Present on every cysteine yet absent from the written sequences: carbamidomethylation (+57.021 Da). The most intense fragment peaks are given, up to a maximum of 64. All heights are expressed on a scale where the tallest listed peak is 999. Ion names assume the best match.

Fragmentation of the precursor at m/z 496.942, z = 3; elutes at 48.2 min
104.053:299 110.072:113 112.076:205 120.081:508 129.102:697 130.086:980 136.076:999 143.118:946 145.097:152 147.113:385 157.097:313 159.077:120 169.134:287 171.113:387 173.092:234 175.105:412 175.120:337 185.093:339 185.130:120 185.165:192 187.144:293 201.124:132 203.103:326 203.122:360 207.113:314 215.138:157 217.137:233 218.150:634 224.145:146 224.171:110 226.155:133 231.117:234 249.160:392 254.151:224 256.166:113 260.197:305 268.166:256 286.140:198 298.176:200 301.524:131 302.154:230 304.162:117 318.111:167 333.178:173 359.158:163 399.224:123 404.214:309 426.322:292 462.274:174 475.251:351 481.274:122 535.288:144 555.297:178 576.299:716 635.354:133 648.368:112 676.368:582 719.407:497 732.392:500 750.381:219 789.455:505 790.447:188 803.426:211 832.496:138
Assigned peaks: {"147.113": "y1", "218.150": "y2", "333.178": "y3", "404.214": "y4", "475.251": "y5", "576.299": "y6", "732.392": "y8", "803.426": "y9", "171.113": "b2", "302.154": "b3", "129.102": "y1-H2O", "130.086": "y1-NH3", "201.124": "y2-NH3", "555.297": "b6-H2O", "143.118": "a2", "359.158": "internal-TAAD", "104.053": "imm. M"}
Match: AVMVATLAGVTAADAK
Probability correct: 0.99
Calculated mass: 1487.8018 Da
Backbone bonds with an ion: 10 of 15
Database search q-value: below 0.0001
Residues the ladder does not order: A1-V2, V4-L7, G9-V10

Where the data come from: The sample material stems from Streptomyces peucetius subsp. caesius. Digested with trypsin. The mass spectrometer used was Q Exactive HF, with HCD as the fragmentation method.